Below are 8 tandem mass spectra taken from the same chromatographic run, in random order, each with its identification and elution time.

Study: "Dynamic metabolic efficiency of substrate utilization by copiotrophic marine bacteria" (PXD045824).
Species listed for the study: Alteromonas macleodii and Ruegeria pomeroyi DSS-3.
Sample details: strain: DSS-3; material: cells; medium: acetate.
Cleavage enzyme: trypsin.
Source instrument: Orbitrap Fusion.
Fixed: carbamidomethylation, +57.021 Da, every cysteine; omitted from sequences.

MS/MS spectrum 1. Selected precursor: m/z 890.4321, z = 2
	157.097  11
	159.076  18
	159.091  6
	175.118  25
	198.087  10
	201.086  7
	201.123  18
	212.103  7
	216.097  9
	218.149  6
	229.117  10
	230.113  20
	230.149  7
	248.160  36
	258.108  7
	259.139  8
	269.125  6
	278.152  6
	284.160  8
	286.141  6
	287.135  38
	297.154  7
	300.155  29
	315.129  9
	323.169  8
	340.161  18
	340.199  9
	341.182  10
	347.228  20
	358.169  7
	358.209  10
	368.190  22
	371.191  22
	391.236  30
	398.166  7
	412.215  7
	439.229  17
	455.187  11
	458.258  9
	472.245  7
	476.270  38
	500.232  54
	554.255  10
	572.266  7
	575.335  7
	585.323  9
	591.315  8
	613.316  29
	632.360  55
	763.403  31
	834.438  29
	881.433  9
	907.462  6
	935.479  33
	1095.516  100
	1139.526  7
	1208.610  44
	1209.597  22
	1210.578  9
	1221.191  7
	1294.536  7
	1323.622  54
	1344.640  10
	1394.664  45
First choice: VGTGAADLCTAMGVEVTK [0.99]
Peaks accounted for: b2+ 157.097, internal GT 159.076, internal GTG-H2O 198.087, internal VT 201.123, internal TGA-H2O 212.103, internal GTG 216.097, internal DL 229.117, internal TGA 230.113, a3+ 230.149, y2+ 248.160, internal AAD 258.108, internal GVE 286.141, internal GTGA 287.135, b4-H2O+ 297.154, internal ADL 300.155, internal GAAD 315.129, y3+ 347.228, b5-H2O+ 368.190, internal AADL 371.191, b6-H2O+ 439.229, y4-H2O+ 458.258, y4+ 476.270, b7-H2O+ 554.255, b7+ 572.266, y5+ 575.335, y6+ 632.360, y7+ 763.403, y8+ 834.438, parent-H2O++ 881.433, y9+ 935.479, y10+ 1095.516, y11+ 1208.610, y12+ 1323.622, y13+ 1394.664
Eluted at 88.0 min

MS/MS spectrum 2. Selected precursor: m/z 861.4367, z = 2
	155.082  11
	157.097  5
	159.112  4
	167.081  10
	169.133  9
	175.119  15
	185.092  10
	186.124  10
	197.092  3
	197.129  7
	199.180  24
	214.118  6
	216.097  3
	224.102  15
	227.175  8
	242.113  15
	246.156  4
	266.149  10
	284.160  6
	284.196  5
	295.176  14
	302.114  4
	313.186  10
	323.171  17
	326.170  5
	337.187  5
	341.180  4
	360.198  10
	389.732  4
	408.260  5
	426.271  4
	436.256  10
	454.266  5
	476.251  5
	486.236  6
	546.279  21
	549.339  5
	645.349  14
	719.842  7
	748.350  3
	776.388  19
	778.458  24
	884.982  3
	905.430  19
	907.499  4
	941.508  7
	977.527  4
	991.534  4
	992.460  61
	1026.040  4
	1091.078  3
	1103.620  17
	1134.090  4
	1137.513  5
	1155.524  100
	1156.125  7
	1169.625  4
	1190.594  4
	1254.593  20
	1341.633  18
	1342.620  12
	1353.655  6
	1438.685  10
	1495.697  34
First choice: ILGPSVYSEMVWNAR [0.99]
Peaks accounted for: internal GP 155.082, internal PS-CO 157.097, internal PS-H2O 167.081, y1+ 175.119, internal PS 185.092, a2+ 199.180, internal GPS-H2O 224.102, b2+ 227.175, internal GPS 242.113, y2+ 246.156, internal PSV-H2O 266.149, internal PSV 284.160, b3+ 284.196, internal GPSV 341.180, y3+ 360.198, y4+ 546.279, b6-H2O+ 549.339, y5+ 645.349, y12++ 719.842, y13++ 748.350, y6+ 776.388, y7+ 905.430, y8+ 992.460, y9-H2O+ 1137.513, y9+ 1155.524, y10+ 1254.593, y11+ 1341.633, y12+ 1438.685, y13+ 1495.697
Eluted at 114.4 min

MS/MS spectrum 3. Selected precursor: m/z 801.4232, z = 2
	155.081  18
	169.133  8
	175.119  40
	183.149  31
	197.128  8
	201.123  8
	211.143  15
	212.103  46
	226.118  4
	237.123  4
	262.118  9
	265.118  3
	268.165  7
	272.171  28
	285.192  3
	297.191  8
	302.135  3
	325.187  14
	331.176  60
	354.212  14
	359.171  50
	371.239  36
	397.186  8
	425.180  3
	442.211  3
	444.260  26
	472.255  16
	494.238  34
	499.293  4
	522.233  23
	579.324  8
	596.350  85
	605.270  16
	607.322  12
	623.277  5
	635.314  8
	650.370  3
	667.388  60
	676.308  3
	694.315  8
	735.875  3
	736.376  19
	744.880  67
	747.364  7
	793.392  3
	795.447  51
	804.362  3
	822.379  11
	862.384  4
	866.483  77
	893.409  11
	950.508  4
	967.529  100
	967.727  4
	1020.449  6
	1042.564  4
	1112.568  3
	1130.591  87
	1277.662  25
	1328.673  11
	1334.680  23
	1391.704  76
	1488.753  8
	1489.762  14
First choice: LPGGFYTAQAPQPVR [0.99]
Peaks accounted for: internal PG 155.081, internal PV-CO 169.133, y1+ 175.119, a2+ 183.149, internal PV 197.128, b2+ 211.143, internal PGG 212.103, internal PQ 226.118, internal YT-CO 237.123, internal GGF 262.118, internal YT 265.118, b3+ 268.165, a4+ 297.191, b4+ 325.187, y3-NH3+ 354.212, internal PGGF 359.171, y3+ 371.239, internal GGFY 425.180, a5+ 444.260, b5+ 472.255, y4+ 499.293, internal PGGFY 522.233, y5-NH3+ 579.324, y5+ 596.350, a6+ 607.322, internal PGGFYT 623.277, b6+ 635.314, y6+ 667.388, y14-H2O++ 735.875, y14++ 744.880, y7+ 795.447, y8+ 866.483, y9-NH3+ 950.508, y9+ 967.529, y10+ 1130.591, y11+ 1277.662, b13+ 1328.673, y12+ 1334.680, y13+ 1391.704, y14+ 1488.753, y14+ isotope 1489.762
Eluted at 82.4 min

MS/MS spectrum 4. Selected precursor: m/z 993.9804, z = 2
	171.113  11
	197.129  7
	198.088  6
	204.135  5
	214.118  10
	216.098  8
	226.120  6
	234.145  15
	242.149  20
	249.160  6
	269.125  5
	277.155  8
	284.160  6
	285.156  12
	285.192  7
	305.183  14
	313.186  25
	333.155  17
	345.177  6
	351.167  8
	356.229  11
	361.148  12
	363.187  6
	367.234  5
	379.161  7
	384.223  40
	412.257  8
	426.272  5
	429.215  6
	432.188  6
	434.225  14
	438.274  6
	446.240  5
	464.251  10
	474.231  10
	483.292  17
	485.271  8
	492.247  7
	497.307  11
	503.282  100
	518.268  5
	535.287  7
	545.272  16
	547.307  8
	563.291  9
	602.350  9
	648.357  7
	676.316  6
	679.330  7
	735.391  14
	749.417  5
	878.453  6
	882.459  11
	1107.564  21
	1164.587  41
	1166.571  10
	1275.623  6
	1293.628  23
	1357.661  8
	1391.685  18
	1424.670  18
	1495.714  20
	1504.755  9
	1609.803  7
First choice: GGTYLAMEGPQFSTLAESK [0.99]
Peaks accounted for: b3-H2O+ 198.088, b3+ 216.098, y2+ 234.145, y3-H2O+ 345.177, a4+ 351.167, b4-H2O+ 361.148, y3+ 363.187, b4+ 379.161, y4+ 434.225, a5+ 464.251, b5-H2O+ 474.231, b5+ 492.247, a6+ 535.287, b6-H2O+ 545.272, y5+ 547.307, b6+ 563.291, y6+ 648.357, b7-H2O+ 676.316, y7+ 735.391, y8+ 882.459, y10+ 1107.564, y11+ 1164.587, y12-H2O+ 1275.623, y12+ 1293.628, y13+ 1424.670, y14+ 1495.714
Probably mixed in: AVAAAVLGDGNAVEFVPTTGK (2+), giving b2+ 171.113, y2+ 204.135, b3+ 242.149, y3+ 305.183, b4+ 313.186, b5+ 384.223, b6+ 483.292, y5+ 503.282, y6+ 602.350, y7+ 749.417, y14+ 1391.685, y15+ 1504.755
Eluted at 101.3 min

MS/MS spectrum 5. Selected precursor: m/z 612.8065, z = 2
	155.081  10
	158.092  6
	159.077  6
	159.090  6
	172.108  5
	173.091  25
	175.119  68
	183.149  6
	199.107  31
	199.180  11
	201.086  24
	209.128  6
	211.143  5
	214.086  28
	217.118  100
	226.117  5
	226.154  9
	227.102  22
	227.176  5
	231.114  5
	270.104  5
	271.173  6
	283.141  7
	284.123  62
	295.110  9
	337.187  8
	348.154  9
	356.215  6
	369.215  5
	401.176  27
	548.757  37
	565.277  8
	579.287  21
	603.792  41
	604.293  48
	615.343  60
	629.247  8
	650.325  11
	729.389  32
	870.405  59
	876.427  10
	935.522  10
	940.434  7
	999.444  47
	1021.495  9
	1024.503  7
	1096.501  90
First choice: KPEGYAFAGER [0.99]
Peaks accounted for: y1-NH3+ 158.092, y1+ 175.119, internal PE-CO 199.107, b2-NH3+ 209.128, b2+ 226.154, internal PE 227.102, internal PEG 284.123, b3-H2O+ 337.187, y10++ 548.757, y5+ 579.287, parent-H2O++ 603.792, parent-NH3++ 604.293, y6+ 650.325, y8+ 870.405, y9+ 999.444, y10+ 1096.501
Probably mixed in: AEFM(ox)NPGQSVK (2+), giving b2+ 201.086, b3+ 348.154, y6+ 615.343, y7+ 729.389, y8+ 876.427
Eluted at 51.6 min

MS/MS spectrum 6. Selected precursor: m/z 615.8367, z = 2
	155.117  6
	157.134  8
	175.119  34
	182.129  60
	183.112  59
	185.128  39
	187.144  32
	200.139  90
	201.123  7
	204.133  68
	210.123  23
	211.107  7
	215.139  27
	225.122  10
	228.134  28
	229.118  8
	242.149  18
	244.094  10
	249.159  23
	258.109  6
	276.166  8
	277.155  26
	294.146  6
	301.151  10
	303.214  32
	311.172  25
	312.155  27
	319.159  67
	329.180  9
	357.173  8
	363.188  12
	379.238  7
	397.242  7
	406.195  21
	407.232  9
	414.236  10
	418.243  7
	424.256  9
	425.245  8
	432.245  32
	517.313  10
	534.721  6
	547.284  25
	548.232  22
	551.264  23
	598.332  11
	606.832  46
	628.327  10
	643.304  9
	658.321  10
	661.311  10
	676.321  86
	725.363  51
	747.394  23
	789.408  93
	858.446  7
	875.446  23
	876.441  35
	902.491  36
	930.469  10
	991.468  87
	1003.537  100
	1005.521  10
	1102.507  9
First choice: QVTLIEEDRK [0.99]
Peaks accounted for: a2+ 200.139, b2-H2O+ 210.123, b2-NH3+ 211.107, b2+ 228.134, y2+ 303.214, b3-H2O+ 311.172, b3-NH3+ 312.155, b3+ 329.180, y3+ 418.243, b4-H2O+ 424.256, b4-NH3+ 425.245, y4+ 547.284, parent-H2O++ 606.832, y5-H2O+ 658.321, y5+ 676.321, y6+ 789.408, y7+ 902.491, y8+ 1003.537
Probably mixed in: IQDETEQLTR (2+), giving y1+ 175.119, b2+ 242.149, y2+ 276.166, b3+ 357.173, y6+ 747.394, y7+ 876.441, y8+ 991.468
Eluted at 51.3 min

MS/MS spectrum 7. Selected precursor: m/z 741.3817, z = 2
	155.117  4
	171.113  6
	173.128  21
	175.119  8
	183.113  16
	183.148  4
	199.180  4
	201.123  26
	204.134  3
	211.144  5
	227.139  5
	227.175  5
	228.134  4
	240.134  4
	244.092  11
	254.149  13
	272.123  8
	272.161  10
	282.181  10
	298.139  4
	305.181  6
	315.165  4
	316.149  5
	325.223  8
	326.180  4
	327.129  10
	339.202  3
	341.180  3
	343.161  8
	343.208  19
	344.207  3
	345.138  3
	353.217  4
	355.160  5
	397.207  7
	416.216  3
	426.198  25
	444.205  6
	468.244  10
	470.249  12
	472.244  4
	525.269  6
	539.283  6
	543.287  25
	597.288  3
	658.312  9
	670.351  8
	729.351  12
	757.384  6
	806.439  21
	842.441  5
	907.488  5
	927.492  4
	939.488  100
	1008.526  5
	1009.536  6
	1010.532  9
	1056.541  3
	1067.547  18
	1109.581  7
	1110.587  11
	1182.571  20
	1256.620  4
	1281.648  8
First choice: VTVDGAPLADAEPAR [0.99]
Peaks accounted for: a2+ 173.128, y1+ 175.119, b2-H2O+ 183.113, internal PL-CO 183.148, b2+ 201.123, internal PL 211.144, internal DGA 244.092, internal VDG 272.123, b3-H2O+ 282.181, internal AEP 298.139, internal TVD 316.149, y3-NH3+ 326.180, internal GAPL 339.202, internal VDGA 343.161, y3+ 343.208, internal APLA 353.217, b4-H2O+ 397.207, y9++ 470.249, b5+ 472.244, b6-H2O+ 525.269, b6+ 543.287, internal PLADAE 597.288, y6+ 658.312, y7+ 729.351, b9-H2O+ 806.439, y8+ 842.441, b10+ 939.488, b11+ 1010.532, y11+ 1067.547, y12+ 1182.571, y13+ 1281.648
Probably mixed in: IGTVTTTPGIAYTGK (2+), giving b2+ 171.113, y2+ 204.134, b3+ 272.161, y3+ 305.181, y4+ 468.244, y5+ 539.283, y9+ 907.488, y11+ 1109.581
Eluted at 70.6 min

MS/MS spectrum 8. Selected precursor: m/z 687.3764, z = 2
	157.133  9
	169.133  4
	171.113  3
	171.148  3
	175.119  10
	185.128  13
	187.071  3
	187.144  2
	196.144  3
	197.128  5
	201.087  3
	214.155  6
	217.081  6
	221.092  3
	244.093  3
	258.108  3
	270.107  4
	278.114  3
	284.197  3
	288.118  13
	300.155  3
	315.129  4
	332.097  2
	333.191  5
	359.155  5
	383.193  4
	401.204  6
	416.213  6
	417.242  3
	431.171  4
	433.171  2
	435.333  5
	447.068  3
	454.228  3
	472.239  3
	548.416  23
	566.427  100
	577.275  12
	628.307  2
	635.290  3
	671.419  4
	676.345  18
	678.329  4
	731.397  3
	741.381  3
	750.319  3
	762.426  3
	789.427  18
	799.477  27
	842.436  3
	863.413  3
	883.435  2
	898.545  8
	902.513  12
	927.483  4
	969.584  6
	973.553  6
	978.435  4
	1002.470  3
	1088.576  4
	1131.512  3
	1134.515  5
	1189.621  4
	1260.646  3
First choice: LATDALIVCNGVK [0.99]
Peaks accounted for: a2+ 157.133, b2+ 185.128, internal ATD-H2O 270.107, internal ATD 288.118, internal DAL 300.155, internal ATDA 359.155, b4-H2O+ 383.193, b4+ 401.204, y4+ 417.242, internal VCNG 431.171, b5-H2O+ 454.228, b5+ 472.239, y5+ 577.275, y6+ 676.345, y7+ 789.427, y8+ 902.513, y9+ 973.553, y10+ 1088.576, y11+ 1189.621
Probably mixed in: YGGEAVGAGNILVR (2+), giving y1+ 175.119, b2+ 221.092, b3+ 278.114, y6+ 671.419, y8+ 799.477, y9+ 898.545, y10+ 969.584
Eluted at 81.8 min